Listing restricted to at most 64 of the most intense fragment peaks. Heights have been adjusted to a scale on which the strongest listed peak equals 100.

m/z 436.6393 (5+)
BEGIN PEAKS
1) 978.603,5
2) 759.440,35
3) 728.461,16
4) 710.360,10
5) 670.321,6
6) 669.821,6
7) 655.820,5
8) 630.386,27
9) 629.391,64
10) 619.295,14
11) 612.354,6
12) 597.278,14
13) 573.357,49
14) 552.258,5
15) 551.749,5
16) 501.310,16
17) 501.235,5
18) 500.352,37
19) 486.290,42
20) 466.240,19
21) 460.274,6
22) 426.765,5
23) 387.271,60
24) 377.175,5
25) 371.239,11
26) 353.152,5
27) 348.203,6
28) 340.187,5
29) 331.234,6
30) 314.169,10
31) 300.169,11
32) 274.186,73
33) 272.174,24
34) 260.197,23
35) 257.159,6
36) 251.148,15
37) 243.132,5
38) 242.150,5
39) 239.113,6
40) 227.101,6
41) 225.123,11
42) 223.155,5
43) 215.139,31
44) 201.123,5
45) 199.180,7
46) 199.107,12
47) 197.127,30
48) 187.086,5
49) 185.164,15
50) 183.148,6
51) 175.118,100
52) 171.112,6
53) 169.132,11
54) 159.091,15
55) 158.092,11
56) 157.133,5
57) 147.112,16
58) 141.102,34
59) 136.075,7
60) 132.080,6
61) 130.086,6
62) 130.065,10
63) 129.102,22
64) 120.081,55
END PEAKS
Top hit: TPLHMAAADGHVHIVELLVR [very strong]
PTMs: none
Elemental formula: C97H159N29O26S
Theoretical neutral mass: 2178.1732 Da
Protein match: GA-binding protein subunit beta-2 (Gabpb2, P81069)
Residues: 73-92
Protein's organism: Mus musculus
Measured neutral mass: 2178.160 Da
Order taken from the database: T1-P2, L3-H11
Matched peaks: {"y1": 175.118, "y2": 274.186, "y5": 629.391, "y3": 387.271, "y4": 500.352, "y6": 728.461, "b2": 199.107, "y1-NH3": 158.092, "int PLH": 348.203, "y2-NH3": 257.159, "b13++ M+1": 670.321, "a2": 171.112, "b13++": 669.821, "y8": 978.603, "b11++": 551.749}

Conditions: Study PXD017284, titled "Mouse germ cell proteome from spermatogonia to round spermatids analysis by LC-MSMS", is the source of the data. The sample analysed here came from Mus musculus. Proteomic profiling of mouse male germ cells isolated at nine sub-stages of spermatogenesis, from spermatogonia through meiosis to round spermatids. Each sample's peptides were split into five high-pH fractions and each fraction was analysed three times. Digestion: trypsin. Instrument: Q Exactive HF; fragmentation: HCD.